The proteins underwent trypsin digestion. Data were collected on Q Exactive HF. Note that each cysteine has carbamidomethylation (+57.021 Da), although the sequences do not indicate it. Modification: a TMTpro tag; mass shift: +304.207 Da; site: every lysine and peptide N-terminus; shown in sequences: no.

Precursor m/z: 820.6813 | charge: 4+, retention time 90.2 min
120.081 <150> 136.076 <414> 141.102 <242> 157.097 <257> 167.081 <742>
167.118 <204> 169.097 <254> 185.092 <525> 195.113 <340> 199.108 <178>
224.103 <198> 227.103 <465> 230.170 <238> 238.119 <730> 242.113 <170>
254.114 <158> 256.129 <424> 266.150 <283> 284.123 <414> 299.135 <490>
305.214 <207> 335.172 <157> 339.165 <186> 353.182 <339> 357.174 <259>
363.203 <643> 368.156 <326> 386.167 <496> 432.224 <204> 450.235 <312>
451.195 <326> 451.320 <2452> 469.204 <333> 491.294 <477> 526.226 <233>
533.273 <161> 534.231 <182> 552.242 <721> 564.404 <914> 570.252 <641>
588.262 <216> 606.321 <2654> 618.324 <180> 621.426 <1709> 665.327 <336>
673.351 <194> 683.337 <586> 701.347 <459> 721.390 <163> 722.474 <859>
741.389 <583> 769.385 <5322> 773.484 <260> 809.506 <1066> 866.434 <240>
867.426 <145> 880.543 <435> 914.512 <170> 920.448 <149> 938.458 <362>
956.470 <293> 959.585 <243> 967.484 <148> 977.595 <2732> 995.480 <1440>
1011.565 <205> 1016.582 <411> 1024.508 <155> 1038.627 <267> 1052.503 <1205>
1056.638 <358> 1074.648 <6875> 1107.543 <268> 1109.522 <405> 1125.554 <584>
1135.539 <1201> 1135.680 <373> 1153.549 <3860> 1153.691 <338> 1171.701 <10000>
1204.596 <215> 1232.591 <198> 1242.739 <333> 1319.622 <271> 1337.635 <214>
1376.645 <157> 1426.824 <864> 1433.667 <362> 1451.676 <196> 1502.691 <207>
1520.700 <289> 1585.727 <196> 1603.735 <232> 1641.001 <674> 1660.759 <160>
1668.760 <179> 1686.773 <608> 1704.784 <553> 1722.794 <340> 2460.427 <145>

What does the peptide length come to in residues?
27 residues.

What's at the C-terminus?
Lysine, written K.

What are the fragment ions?
y1 (451.320), y2 (564.404), y3 (621.426), y4 (722.474), y5 (809.506), y6 (880.543), y7 (977.595), y8 (1074.648), y9 (1171.701), y10 (1242.739), y12 (1426.824), b1 (491.294), b2 (606.321), b3 (769.385), b4 (866.434), b5 (995.480), b6 (1052.503), b7 (1153.549), b9 (1337.635), b11 (1451.676), y7-18 (959.585), y8-18 (1056.638), y9-18 (1153.691), b7-18 (1135.539), b8-18 (1232.591), b9-18 (1319.622), b10-18 (1376.645), b11-18 (1433.667), b12-18 (1520.700), b14-18 (1722.794), a3 (741.389), a5 (967.484), a6 (1024.508), a7 (1125.554), int(AP-28) (141.102), int(PS-28) (157.097), int(PS-18) (167.081), int(PP-28) (167.118), int(AP) (169.097), int(PS) (185.092), int(PP) (195.113), int(TP) (199.108), int(PSG-18) (224.103), int(PE) (227.103), int(GTP-18) (238.119), int(PSG) (242.113), int(GTP) (256.129), int(APP) (266.150), int(PEG) (284.123), int(PSGG) (299.135), int(PSAP) (353.182), int(APPP) (363.203), int(PSGGS) (386.167), int(PSAPP) (450.235), immonium Y (136.076), intact tag (305.214)

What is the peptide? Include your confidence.
#1 WDYPEGTPSGGSTTLPSAPPPASTGLK | 0.99

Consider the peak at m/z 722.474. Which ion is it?
What appears at m/z 722.474 is y4, namely the last 4 residues (TGLK), charge 1+.